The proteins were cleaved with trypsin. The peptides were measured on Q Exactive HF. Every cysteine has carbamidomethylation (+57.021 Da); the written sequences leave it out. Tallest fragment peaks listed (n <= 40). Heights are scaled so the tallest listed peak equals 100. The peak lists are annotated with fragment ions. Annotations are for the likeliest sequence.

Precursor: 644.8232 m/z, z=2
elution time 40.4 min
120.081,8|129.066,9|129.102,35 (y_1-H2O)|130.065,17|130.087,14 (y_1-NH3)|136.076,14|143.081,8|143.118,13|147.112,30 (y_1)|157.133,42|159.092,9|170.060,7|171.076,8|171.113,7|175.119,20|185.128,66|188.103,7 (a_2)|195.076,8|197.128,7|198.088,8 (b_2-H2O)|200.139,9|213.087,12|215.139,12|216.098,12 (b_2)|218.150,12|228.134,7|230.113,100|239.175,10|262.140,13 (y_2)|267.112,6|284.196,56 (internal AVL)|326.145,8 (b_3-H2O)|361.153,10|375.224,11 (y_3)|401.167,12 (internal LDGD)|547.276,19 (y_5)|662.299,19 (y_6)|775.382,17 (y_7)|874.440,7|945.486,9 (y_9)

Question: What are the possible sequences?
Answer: NTQAVLDGDLDK
Estimated confidence: very strong

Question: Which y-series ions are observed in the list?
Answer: y1, y2, y3, y5, y6, y7 and y9.